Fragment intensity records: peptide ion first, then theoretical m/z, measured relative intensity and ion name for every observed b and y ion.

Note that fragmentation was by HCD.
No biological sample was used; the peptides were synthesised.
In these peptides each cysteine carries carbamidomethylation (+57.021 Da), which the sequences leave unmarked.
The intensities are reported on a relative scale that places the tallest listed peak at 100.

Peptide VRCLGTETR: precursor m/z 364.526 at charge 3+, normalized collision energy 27
175.119 (28) "y1"
208.607 (20) "b3(2+)"
253.632 (4) "y4(2+)"
256.177 (26) "b2"
276.167 (93) "y2"
344.184 (4) "b6(2+)"
405.209 (56) "y3"
416.207 (100) "b3"
496.751 (15) "y8(2+)"
506.257 (64) "y4"
529.292 (16) "b4"
563.278 (59) "y5"
586.313 (41) "b5"

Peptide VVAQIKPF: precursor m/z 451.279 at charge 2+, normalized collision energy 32
166.086 (9) "y1"
199.144 (91) "b2"
263.139 (100) "y2"
270.181 (8) "b3"
316.692 (4) "y5(2+)"
391.234 (50) "y3"
398.240 (4) "b4"
504.318 (20) "y4"
511.324 (4) "b5"
632.377 (13) "y5"
703.414 (66) "y6"
802.482 (14) "y7"

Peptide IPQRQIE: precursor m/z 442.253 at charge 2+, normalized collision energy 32
148.060 (12) "y1"
211.144 (4) "b2"
261.145 (3) "y2"
312.185 (16) "b5(2+)"
385.711 (100) "y6(2+)"
495.304 (2) "b4"
545.304 (17) "y4"
623.362 (15) "b5"
673.363 (45) "y5"
736.446 (2) "b6"
770.416 (99) "y6"

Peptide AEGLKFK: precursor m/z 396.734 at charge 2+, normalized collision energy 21
147.113 (6) "y1"
201.087 (47) "b2"
258.108 (7) "b3"
294.181 (7) "y2"
296.694 (12) "y5(2+)"
361.216 (21) "y6(2+)"
371.193 (3) "b4"
422.276 (8) "y3"
499.287 (1) "b5"
535.360 (4) "y4"
592.382 (100) "y5"
646.356 (3) "b6"
721.424 (9) "y6"

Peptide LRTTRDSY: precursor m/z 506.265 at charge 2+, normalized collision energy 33
182.081 (23) "y1"
269.113 (8) "y2"
270.192 (10) "b2"
314.698 (15) "b5(2+)"
371.240 (3) "b3"
372.212 (100) "b6(2+)"
415.728 (19) "b7(2+)"
449.723 (11) "y7(2+)"
472.288 (4) "b4"
540.241 (3) "y4"
641.289 (11) "y5"
742.337 (69) "y6"

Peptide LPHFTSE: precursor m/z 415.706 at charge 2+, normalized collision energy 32
148.060 (100) "y1"
211.144 (5) "b2"
235.092 (47) "y2"
298.663 (3) "b5(2+)"
348.203 (29) "b3"
495.271 (15) "b4"
596.319 (11) "b5"
620.267 (8) "y5"
683.351 (5) "b6"
717.320 (23) "y6"